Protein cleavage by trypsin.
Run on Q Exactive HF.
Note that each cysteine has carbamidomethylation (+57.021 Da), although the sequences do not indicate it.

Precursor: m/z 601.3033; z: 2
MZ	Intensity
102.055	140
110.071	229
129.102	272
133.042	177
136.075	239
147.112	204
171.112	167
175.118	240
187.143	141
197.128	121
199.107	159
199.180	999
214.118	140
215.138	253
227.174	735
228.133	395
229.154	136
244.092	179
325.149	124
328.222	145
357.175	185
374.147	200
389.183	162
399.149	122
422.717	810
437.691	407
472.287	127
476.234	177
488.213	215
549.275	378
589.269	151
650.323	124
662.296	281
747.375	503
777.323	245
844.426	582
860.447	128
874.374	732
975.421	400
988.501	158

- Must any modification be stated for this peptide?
  The answer is no.

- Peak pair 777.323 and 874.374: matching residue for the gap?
  Gap of 97.051 observed, consistent with residue mass 97.053 for proline (P).

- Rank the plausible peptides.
  1. LITPDADAEEK, 0.99

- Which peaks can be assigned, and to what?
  {"199.180": "a2", "227.174": "b2", "874.374": "y8", "437.691": "y8++", "975.421": "y9", "662.296": "y6", "129.102": "y1-H2O", "215.138": "int IT", "777.323": "y7", "488.213": "y9++", "147.112": "y1", "476.234": "y4", "171.112": "int TP-CO", "199.107": "int TP", "328.222": "b3", "187.143": "int IT-CO", "102.055": "Imm-E", "399.149": "int PDAD", "197.128": "int IT-H2O"}